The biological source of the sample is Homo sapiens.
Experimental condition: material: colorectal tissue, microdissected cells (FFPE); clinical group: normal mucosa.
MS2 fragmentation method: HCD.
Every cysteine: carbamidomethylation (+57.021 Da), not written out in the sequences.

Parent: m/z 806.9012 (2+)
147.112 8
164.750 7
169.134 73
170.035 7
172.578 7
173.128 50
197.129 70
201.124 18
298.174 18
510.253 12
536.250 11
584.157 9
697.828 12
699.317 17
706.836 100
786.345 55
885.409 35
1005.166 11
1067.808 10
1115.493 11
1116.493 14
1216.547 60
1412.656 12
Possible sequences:
1. TVPVTTEVSYAGCTK [very high, 99%]
Elemental formula: C69H113N17O25S | Theoretical neutral mass: 1611.7814 Da | Precursor error: +4.0 ppm | Bond coverage: 9 of 14 | Species: Homo sapiens | Residues whose order the peaks leave open: T1-V2, T6-E7, A11-T14
Fragment ions: 147.112 y1 | 536.250 y5 | 699.317 y6 | 786.345 y7 | 885.409 y8 | 1115.493 y10 | 1216.547 y11 | 1412.656 y13 | 706.836 y13++ | 201.124 b2 | 298.174 b3 | 697.828 y13-H2O++ | 173.128 a2 | 169.134 VP-CO internal | 197.129 VP internal | 1116.493 y10 13C